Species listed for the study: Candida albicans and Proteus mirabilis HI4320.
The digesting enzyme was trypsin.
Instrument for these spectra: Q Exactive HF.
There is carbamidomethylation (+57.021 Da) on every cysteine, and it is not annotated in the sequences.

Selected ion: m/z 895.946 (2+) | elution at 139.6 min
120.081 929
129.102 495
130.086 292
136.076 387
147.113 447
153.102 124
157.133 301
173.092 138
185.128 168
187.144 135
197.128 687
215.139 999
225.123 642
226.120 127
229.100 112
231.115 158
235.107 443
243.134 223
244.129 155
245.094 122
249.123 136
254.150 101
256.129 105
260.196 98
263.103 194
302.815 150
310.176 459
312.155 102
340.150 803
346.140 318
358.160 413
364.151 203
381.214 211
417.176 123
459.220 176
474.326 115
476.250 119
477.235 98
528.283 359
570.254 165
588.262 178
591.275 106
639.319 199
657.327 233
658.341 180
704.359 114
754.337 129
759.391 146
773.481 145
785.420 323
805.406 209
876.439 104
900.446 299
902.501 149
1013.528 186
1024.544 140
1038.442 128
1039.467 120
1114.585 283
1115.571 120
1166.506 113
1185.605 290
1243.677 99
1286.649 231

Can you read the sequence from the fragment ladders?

Precursor m/z 895.946, charge 2+, neutral mass 1789.877 Da.

y-ion series, C-terminus onward, starting at 19.018 (water plus a proton):
y1 147.113: +128.095 = K
y2 310.176: +163.063 = Y
y3 381.214: +71.038 = A
y4 528.283: +147.069 = F
y5 657.327: +129.044 = E
y6 785.420: +128.093 = K
y7 900.446: +115.026 = D
y8 1013.528: +113.082 = L/I
y9 1114.585: +101.057 = T
y10 1185.605: +71.020 = A
Last y ion to MH+: 605.28 = a gap of unknown composition

Reading from the N-terminal end, the b series starts at a proton (1.007):
b2 243.134: +242.127 = a gap that fits E + L/I, or K + N (order open)
b3 358.160: +115.026 = D

Across the two ladders, b 358.160 to the complement of y 1185.605: 248.13 = a gap that fits F + T (order open)

Putting the steps together: <242.127>D<248.13>ATLDKEFAYK. This is not a full sequence. Read L as L or I.

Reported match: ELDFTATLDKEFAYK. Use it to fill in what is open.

EL weighs 242.127, for the gap of 242.127.
FT weighs 248.116, for the gap of 248.13.
Its calculated mass is 1789.877 Da, and the precursor gives 1789.877.

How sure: 99%
Identified fragments:
120.081 → Imm-F
129.102 → y1-H2O
130.086 → y1-NH3
136.076 → Imm-Y
147.113 → y1
173.092 → internal TA
215.139 → a2
225.123 → b2-H2O
235.107 → internal AY
243.134 → b2
244.129 → internal DK
249.123 → internal FT
263.103 → internal DF
310.176 → y2
340.150 → b3-H2O
346.140 → internal DFT-H2O
358.160 → b3
364.151 → internal DFT
381.214 → y3
476.250 → internal KEFA
477.235 → internal LDFT
528.283 → y4
588.262 → b5-H2O
639.319 → y5-H2O
657.327 → y5
785.420 → y6
900.446 → y7
1013.528 → y8
1114.585 → y9
1185.605 → y10